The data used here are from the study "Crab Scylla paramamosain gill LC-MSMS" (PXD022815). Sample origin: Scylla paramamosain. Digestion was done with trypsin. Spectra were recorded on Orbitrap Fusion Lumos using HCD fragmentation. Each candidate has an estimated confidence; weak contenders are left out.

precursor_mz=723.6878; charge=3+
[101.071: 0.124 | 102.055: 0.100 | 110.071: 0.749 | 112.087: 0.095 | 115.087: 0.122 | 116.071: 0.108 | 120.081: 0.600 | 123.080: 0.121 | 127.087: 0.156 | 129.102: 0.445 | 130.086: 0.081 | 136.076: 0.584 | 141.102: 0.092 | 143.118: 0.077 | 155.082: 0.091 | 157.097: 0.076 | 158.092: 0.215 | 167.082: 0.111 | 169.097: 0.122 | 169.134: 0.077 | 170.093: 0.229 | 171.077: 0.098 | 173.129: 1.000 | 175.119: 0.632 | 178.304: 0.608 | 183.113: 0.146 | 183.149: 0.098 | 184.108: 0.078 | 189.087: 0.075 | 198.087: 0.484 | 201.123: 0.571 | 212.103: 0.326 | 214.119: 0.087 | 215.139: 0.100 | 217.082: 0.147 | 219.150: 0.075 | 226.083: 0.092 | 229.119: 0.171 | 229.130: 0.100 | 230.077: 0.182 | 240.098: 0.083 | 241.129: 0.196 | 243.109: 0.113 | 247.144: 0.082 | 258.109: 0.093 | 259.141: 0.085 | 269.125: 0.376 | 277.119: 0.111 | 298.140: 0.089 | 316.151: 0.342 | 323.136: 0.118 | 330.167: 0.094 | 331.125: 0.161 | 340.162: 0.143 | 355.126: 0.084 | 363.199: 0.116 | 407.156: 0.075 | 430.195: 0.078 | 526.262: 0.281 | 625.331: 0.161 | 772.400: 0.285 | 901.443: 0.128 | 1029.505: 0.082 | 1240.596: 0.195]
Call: SIDITDNVAPNQEFVYSTR (99%)
Mods: none | Formula: C94H145N25O34 | Theoretical neutral mass: 2168.0386 Da | Precursor error: +1.4 ppm | Share of listed intensity explained: 64% | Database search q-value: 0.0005 | Taxon: Scylla paramamosain | Precursor neutral mass: 2168.042 Da
Annotation: 173.129 [a2], 175.119 [y1], 120.081 [imm F], 136.076 [imm Y], 201.123 [b2], 316.151 [b3], 212.103 [int PN], 772.400 [y6], 526.262 [y4], 158.092 [y1-NH3], 1240.596 [y10], 230.077 [int DN], 229.119 [int ID], 625.331 [y5], 331.125 [int TDN], 217.082 [int TD], 183.113 [b2-H2O], 340.162 [int PNQ], 901.443 [y7], 101.071 [imm Q], 169.097 [int AP], 363.199 [y3], 243.109 [int NQ], 277.119 [int EF], 215.139 [int IT], 102.055 [imm E], 171.077 [int ST-H2O], 112.087 [imm R-NH3], 330.167 [int DIT], 258.109 [int QE], 141.102 [int AP-CO], 298.140 [b3-H2O], 214.119 [int NV], 259.141 [y2-NH3], 240.098 [int QE-H2O], 1029.505 [y8], 247.144 [int FV], 184.108 [int PN-CO], 430.195 [int TDNV], 219.150 [int FV-CO], 189.087 [int ST]